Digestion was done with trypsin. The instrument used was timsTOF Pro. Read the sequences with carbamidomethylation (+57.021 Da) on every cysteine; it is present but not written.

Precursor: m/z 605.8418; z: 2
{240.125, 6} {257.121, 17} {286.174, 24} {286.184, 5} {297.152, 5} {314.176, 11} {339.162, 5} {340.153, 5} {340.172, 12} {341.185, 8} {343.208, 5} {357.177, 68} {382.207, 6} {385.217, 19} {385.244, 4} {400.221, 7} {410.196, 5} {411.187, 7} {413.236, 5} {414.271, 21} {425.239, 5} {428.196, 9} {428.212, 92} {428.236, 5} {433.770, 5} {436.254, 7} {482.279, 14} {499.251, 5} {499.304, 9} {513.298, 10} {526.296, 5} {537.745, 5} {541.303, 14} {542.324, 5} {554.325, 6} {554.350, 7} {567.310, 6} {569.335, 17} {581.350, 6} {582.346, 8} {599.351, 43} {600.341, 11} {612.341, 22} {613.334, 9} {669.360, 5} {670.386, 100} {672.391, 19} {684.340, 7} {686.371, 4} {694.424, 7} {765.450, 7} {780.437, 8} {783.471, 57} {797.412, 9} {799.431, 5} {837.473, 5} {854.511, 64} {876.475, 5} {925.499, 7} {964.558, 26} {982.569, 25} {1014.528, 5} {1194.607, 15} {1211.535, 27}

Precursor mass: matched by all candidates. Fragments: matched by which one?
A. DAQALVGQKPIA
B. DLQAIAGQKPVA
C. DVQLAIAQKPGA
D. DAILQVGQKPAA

The answer is B, DLQAIAGQKPVA. Ion matches (b and y): 1 for A, 15 for B, 0 for C and 3 for D.

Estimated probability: 0.99
What each peak is: 670.386 [y7] | 428.212 [b4] | 357.177 [b3] | 854.511 [y9] | 783.471 [y8] | 599.351 [y6] | 982.569 [y10] | 286.174 [y3] | 612.341 [b6] | 414.271 [y4] | 385.217 [int(AGQK)] | 541.303 [b5] | 797.412 [b8] | 925.499 [b9] | 400.221 [a4] | 411.187 [b4-NH3] | 669.360 [b7] | 410.196 [b4-H2O] | 339.162 [b3-H2O] | 340.153 [b3-NH3] | 542.324 [y5] | 837.473 [y9-NH3]